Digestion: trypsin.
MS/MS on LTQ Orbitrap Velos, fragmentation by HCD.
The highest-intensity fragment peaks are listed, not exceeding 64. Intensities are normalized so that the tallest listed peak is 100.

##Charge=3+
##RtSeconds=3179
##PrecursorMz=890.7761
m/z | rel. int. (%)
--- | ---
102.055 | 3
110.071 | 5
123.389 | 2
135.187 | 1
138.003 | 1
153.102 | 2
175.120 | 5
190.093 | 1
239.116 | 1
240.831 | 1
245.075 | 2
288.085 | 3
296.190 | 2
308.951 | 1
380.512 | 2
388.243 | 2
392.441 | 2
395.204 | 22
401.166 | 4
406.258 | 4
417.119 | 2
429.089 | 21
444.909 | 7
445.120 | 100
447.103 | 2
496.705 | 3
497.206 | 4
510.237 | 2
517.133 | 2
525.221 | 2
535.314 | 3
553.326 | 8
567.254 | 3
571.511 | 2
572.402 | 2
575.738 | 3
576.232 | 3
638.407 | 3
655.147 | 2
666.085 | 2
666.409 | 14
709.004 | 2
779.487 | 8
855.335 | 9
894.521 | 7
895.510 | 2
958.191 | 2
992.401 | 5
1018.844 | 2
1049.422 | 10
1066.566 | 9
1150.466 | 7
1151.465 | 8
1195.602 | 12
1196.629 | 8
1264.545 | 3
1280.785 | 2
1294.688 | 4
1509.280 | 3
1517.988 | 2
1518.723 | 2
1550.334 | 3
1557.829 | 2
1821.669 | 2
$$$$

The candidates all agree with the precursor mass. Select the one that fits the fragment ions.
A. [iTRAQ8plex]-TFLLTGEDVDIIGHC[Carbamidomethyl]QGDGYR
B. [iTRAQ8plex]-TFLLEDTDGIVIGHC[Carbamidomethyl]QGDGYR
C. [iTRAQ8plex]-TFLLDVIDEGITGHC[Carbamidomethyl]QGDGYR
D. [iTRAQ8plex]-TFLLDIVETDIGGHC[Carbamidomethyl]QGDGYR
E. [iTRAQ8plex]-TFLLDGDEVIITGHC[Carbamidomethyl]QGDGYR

E, which is [iTRAQ8plex]-TFLLDGDEVIITGHC[Carbamidomethyl]QGDGYR.

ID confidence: high
Fragment annotation: 175.120 (y1), 395.204 (y3), 510.237 (y4), 567.254 (y5), 855.335 (y7), 992.401 (y8), 496.705 (y8 2+), 1049.422 (y9), 525.221 (y9 2+), 1150.466 (y10), 575.738 (y10 2+), 406.258 (b1), 553.326 (b2), 666.409 (b3), 779.487 (b4), 894.521 (b5), 1066.566 (b7), 1195.602 (b8), 1294.688 (b9), 535.314 (b2-H2O), 638.407 (a3), 288.085 (int DGD), 401.166 (int LDGD), 417.119 (int DGDE), 102.055 (Imm-E), 110.071 (Imm-H), 497.206 (y8 2+ iso1), 576.232 (y10 2+ iso1), 895.510 (b5 iso1), 1151.465 (y10 iso1)